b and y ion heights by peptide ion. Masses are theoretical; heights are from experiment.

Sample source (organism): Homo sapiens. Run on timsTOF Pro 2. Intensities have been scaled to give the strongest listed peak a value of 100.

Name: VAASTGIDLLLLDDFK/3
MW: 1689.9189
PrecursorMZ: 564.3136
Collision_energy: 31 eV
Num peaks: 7
294.181 66 y(2)+
409.208 100 y(3)+
524.235 36 y(4)+
637.319 34 y(5)+
715.362 40 b(8)+
750.403 69 y(6)+
1091.598 15 y(9)+

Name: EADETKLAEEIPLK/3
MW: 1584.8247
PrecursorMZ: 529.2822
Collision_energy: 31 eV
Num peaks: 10
357.250 73 y(3)+
470.334 100 y(4)+
571.345 84 y(10)++
599.376 66 y(5)+
728.419 64 y(6)+
799.456 67 y(7)+
858.420 60 b(8)+
912.540 94 y(8)+
987.463 45 b(9)+
1116.505 52 b(10)+

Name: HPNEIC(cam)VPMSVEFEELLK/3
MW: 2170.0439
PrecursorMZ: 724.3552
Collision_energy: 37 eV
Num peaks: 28
235.119 46 b(2)+
260.197 35 y(2)+
373.281 54 y(3)+
376.163 71 b(6)++
425.697 34 b(7)++
454.242 54 y(7)++
474.224 26 b(8)++
478.204 61 b(4)+
502.324 49 y(4)+
591.289 57 b(5)+
612.813 50 y(10)++
631.366 25 y(5)+
661.339 85 y(11)++
697.316 54 b(12)++
751.319 96 b(6)+
778.435 23 y(6)+
835.371 24 b(14)++
850.388 60 b(7)+
907.477 100 y(7)+
947.440 18 b(8)+
1006.546 37 y(8)+
1078.481 19 b(9)+
1093.578 50 y(9)+
1165.513 4 b(10)+
1224.618 24 y(10)+
1264.581 17 b(11)+
1321.671 28 y(11)+
1420.739 13 y(12)+

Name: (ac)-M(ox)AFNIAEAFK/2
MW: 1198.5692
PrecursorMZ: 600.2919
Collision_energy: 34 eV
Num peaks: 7
261.090 62 b(2)+
494.261 42 y(4)+
522.202 29 b(4)+
565.298 5 y(5)+
678.382 100 y(6)+
792.425 35 y(7)+
939.493 48 y(8)+

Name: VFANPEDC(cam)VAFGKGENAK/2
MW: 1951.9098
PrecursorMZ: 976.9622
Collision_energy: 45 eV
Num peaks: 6
518.257 40 y(5)+
703.373 40 y(7)+
850.442 54 y(8)+
921.479 100 y(9)+
1103.483 32 b(10)+
1180.578 6 y(11)+

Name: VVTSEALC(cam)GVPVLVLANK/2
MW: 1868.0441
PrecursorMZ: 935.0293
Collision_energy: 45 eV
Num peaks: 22
261.156 53 y(2)+
332.193 47 y(3)+
387.224 41 b(4)+
445.277 80 y(4)+
516.266 26 b(5)+
544.345 30 y(5)+
587.304 90 b(6)+
657.429 26 y(6)+
700.388 100 b(7)+
756.498 24 y(7)+
853.551 60 y(8)+
860.418 31 b(8)+
917.440 53 b(9)+
952.619 40 y(9)+
1009.640 56 y(10)+
1016.508 52 b(10)+
1169.671 44 y(11)+
1282.755 23 y(12)+
1325.713 8 b(13)+
1353.792 40 y(13)+
1482.835 23 y(14)+
1569.867 29 y(15)+

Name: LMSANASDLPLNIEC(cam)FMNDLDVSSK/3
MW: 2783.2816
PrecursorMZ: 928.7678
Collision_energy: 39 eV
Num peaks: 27
234.145 62 y(2)+
321.177 62 y(3)+
332.164 39 b(3)+
420.245 37 y(4)+
439.217 78 y(8)++
517.244 70 b(5)+
535.272 93 y(5)+
578.271 68 y(10)++
588.281 58 b(6)+
648.356 34 y(6)+
658.286 48 y(11)++
722.808 61 y(12)++
763.383 47 y(7)+
790.340 65 b(8)+
836.371 32 y(14)++
877.426 57 y(8)+
903.424 100 b(9)+
941.440 86 y(16)++
1008.467 80 y(9)+
1113.561 50 b(11)+
1155.535 28 y(10)+
1227.070 46 y(22)++
1227.604 7 b(12)+
1270.586 45 y(23)++
1315.566 34 y(11)+
1340.688 69 b(13)+
1444.608 6 y(12)+

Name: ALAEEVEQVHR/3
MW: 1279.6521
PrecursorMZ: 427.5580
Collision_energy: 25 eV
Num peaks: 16
312.178 19 y(2)+
334.677 28 y(5)++
384.212 19 y(6)++
411.246 32 y(3)+
448.733 24 y(7)++
513.254 21 y(8)++
514.251 21 b(5)+
539.305 21 y(4)+
548.773 22 y(9)++
605.315 18 y(10)++
613.319 14 b(6)+
668.347 100 y(5)+
767.416 21 y(6)+
896.458 17 y(7)+
1025.501 11 y(8)+
1096.538 8 y(9)+

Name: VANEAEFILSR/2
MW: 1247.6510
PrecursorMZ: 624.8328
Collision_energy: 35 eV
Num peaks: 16
262.151 33 y(2)+
285.156 27 b(3)+
375.235 27 y(3)+
414.198 10 b(4)+
485.235 34 b(5)+
488.319 62 y(4)+
614.278 44 b(6)+
635.388 55 y(5)+
761.346 17 b(7)+
764.430 100 y(6)+
835.467 67 y(7)+
874.430 18 b(8)+
964.510 28 y(8)+
987.515 15 b(9)+
1078.553 48 y(9)+
1149.590 20 y(10)+

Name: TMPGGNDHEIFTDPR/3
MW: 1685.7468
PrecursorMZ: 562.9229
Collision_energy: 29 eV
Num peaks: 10
272.172 40 y(2)+
488.246 57 y(4)+
635.315 71 y(5)+
679.310 44 y(12)++
727.837 100 y(13)++
748.399 34 y(6)+
877.441 45 y(7)+
939.362 85 b(9)+
1014.500 37 y(8)+
1512.642 7 b(14)+

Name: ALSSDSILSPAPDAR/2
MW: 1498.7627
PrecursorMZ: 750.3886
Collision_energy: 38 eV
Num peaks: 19
246.156 31 y(2)+
272.160 38 b(3)+
458.236 28 y(4)+
474.219 16 b(5)+
529.273 31 y(5)+
561.251 23 b(6)+
626.326 67 y(6)+
674.336 24 b(7)+
713.358 100 y(7)+
787.420 22 b(8)+
826.442 64 y(8)+
874.452 45 b(9)+
939.526 16 y(9)+
971.504 4 b(10)+
1026.558 4 y(10)+
1042.542 12 b(11)+
1141.585 20 y(11)+
1228.617 12 y(12)+
1315.649 29 y(13)+

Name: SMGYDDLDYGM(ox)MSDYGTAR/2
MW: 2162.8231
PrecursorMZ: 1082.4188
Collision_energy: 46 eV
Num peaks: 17
347.204 96 y(3)+
404.225 65 y(4)+
554.192 74 b(5)+
567.289 54 y(5)+
669.218 53 b(6)+
682.315 87 y(6)+
769.348 40 y(7)+
782.303 61 b(7)+
897.329 50 b(8)+
900.388 57 y(8)+
1047.423 56 y(9)+
1104.445 35 y(10)+
1267.508 100 y(11)+
1382.535 50 y(12)+
1495.619 64 y(13)+
1597.549 31 b(14)+
1610.646 46 y(14)+

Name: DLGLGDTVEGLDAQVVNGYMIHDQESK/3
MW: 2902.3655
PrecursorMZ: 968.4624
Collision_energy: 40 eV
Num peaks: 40
229.118 29 b(2)+
234.145 52 y(2)+
286.140 27 b(3)+
399.224 42 b(4)+
456.245 22 b(5)+
491.246 11 y(4)+
494.232 25 y(8)++
571.272 20 b(6)+
604.274 29 y(10)++
606.273 50 y(5)+
661.296 29 y(11)++
672.320 33 b(7)+
710.830 22 y(12)++
743.332 20 y(6)+
760.364 24 y(13)++
771.388 40 b(8)+
824.393 26 y(14)++
856.416 20 y(7)+
859.912 21 y(15)++
900.431 31 b(9)+
917.425 27 y(16)++
957.452 26 b(10)+
973.967 37 y(17)++
987.456 14 y(8)+
1002.478 49 y(18)++
1067.000 38 y(19)++
1070.536 24 b(11)+
1116.534 34 y(20)++
1167.057 26 y(21)++
1185.563 15 b(12)+
1207.071 23 b(23)++
1207.541 25 y(10)+
1224.571 35 y(22)++
1253.082 100 y(23)++
1256.600 16 b(13)+
1309.624 41 y(24)++
1321.584 22 y(11)+
1338.135 62 y(25)++
1420.653 17 y(12)+
1483.728 12 b(15)+

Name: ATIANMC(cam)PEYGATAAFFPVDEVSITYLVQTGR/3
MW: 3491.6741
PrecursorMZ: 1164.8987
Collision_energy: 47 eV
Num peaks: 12
357.213 38 b(4)+
461.247 56 y(4)+
560.315 37 y(5)+
602.297 82 b(6)+
673.399 28 y(6)+
762.327 41 b(7)+
838.946 100 y(15)++
859.380 13 b(8)+
937.510 30 y(8)+
1050.594 46 y(9)+
1137.626 21 y(10)+
1279.545 33 b(12)+